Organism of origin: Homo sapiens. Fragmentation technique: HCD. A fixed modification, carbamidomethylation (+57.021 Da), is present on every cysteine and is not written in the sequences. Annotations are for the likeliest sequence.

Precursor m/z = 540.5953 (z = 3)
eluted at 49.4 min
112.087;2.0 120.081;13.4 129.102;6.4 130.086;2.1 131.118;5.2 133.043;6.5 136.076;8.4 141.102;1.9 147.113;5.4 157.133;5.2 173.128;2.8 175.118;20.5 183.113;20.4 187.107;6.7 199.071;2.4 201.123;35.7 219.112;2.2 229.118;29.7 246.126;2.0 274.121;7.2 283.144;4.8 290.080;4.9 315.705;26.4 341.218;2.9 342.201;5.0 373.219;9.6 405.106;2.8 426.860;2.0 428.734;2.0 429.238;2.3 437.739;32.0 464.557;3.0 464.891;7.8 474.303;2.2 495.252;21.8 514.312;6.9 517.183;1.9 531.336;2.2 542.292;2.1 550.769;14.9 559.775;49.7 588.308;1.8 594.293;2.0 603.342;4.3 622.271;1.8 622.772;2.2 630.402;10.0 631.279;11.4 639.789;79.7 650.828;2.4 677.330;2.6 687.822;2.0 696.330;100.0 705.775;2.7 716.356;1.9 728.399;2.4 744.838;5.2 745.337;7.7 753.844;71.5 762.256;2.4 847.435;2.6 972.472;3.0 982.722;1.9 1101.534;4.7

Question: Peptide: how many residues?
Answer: Its length is 13 residues.

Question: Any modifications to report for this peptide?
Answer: None to report.

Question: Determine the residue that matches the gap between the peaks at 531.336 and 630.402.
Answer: The residue matching the gap of 99.066 is valine (V), residue mass 99.068.

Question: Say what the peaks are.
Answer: y1 +R (175.118) | y4 +SIR (531.336) | y5 +V (630.402) | y5^2 (315.705) | y6^2 +D (373.219) | y7^2 +E (437.739) | y8^2 +D (495.252) | y9^2 +E (559.775) | y10^2 +C (639.789) | y10^3 (426.860) | y11^2 +L (696.330) | y11^3 (464.557) | y12^2 +D (753.844) | b2 +LD (229.118) | b3 +L (342.201) | b5 +CE (631.279) | y4-NH3 (514.312) | y6-NH3 (728.399) | y7-H2O^2 (428.734) | y8-NH3 (972.472) | y9-H2O^2 (550.769) | y11-NH3^2 (687.822) | y12-H2O^2 (744.838) | y12-NH3^2 (745.337) | a2 (201.123) | internal VS (187.107) | internal LC-CO (246.126) | internal LC (274.121) | internal CE (290.080) | internal CED (405.106) | imm. R-NH3 (112.087) | imm. C(cam) (133.043)

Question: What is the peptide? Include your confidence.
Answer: LDLCEDEDVSIRR
Est. probability: 99%